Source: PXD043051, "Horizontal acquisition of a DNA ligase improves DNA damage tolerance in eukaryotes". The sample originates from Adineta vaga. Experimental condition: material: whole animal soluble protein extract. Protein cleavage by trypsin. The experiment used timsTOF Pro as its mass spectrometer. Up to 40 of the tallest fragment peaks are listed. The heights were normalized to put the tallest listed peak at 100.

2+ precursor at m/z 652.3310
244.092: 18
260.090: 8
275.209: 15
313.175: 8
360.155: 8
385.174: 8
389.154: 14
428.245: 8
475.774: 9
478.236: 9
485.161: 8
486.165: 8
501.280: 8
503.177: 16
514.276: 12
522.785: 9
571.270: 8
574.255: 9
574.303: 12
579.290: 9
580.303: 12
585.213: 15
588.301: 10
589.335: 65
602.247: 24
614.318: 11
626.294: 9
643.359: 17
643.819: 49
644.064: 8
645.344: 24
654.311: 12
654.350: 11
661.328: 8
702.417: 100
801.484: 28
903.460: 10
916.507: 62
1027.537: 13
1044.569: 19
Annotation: 702.417 [y6], 589.335 [y5], 916.507 [y8], 643.819 [precursor-17^2+], 801.484 [y7], 602.247 [b6], 1044.569 [y9], 244.092 [int DQ], 503.177 [b5], 275.209 [y2], 585.213 [b6-17], 1027.537 [y9-17], 514.276 [y9-17^2+], 580.303 [y10^2+], 522.785 [y9^2+], 260.090 [b3], 485.161 [b5-18]
Best hit: SGDQDVINEAKK
Certainty: near certain
Mods: none
Calculated mass: 1302.6416 Da
Precursor error: +4.5 ppm
Matched intensity: 66%
Backbone bonds with an ion: 7 of 11
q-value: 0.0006
Observed mass: 1302.647 Da